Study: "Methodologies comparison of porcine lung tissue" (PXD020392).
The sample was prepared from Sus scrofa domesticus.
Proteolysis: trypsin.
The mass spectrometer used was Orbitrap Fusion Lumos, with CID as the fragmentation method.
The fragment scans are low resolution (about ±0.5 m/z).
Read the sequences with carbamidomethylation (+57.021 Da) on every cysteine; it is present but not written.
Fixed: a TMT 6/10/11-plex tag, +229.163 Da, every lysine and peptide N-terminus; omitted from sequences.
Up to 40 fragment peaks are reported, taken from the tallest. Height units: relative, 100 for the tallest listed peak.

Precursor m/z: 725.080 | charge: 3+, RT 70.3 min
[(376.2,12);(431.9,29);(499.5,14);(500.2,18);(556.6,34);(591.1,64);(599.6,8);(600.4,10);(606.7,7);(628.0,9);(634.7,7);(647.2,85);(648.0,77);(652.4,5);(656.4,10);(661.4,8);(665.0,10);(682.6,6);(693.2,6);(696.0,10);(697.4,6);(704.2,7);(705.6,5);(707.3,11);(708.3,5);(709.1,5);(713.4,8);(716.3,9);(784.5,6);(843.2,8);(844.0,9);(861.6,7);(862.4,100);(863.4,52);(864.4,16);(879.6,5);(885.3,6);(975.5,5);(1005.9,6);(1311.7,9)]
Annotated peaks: 376.2 -> y1, 862.4 -> y5, 975.5 -> y6, 885.3 -> b7, 500.2 -> b8²⁺, 556.6 -> b9²⁺, 599.6 -> b10²⁺, 1311.7 -> b11, 656.4 -> b11²⁺, 591.1 -> b10-H2O²⁺, 647.2 -> b11-H2O²⁺, 696.0 -> b12-H2O²⁺, 431.9 -> y5²⁺ or b2, 863.4 -> y5+i
Best candidate: SDPTVVGILSIPNM[Oxidation]QK
Conf.: 90%
Competing matches: none
Chemical formula: C90[13C]8H167N21[15N]2O29S
Theoretical neutral mass: 2172.2230 Da
Cleavages seen: 6 of 15
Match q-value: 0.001
Residues the ladder does not order: S1-G7, P12-Q15